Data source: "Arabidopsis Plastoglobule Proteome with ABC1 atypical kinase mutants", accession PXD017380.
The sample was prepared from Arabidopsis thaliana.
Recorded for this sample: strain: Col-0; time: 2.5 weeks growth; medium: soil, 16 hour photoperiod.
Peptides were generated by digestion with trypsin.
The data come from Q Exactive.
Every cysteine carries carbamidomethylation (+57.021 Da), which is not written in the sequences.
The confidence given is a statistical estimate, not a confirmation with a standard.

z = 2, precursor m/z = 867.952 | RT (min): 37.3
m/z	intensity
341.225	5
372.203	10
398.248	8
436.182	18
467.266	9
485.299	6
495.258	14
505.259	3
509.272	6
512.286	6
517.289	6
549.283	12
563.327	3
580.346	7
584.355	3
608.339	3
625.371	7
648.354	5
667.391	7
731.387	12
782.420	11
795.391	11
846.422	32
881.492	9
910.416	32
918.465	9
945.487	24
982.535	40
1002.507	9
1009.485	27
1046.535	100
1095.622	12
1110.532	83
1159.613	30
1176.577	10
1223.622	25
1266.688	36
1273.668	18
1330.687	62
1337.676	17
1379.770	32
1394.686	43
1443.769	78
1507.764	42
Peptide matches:
1) VQLGNITVDM(+15.99)VIGGM(+15.99)R - 99%
Calculated mass: 1733.8804 Da
Matched intensity: 72%
Bond coverage: 10 of 15
Neutral mass: 1733.889 Da
Assignments: 549.283 [y5] | 648.354 [y6] | 795.391 [y7] | 910.416 [y8] | 1009.485 [y9] | 1110.532 [y10] | 1223.622 [y11] | 1337.676 [y12] | 1394.686 [y13] | 1507.764 [y14] | 341.225 [b3] | 398.248 [b4] | 512.286 [b5] | 625.371 [b6] | 372.203 [y4-CH4SO] | 584.355 [y6-CH4SO] | 731.387 [y7-CH4SO] | 846.422 [y8-CH4SO] | 945.487 [y9-CH4SO] | 1046.535 [y10-CH4SO] | 1273.668 [y12-CH4SO] | 1330.687 [y13-CH4SO] | 1443.769 [y14-CH4SO] | 495.258 [b5-NH3] | 608.339 [b6-NH3]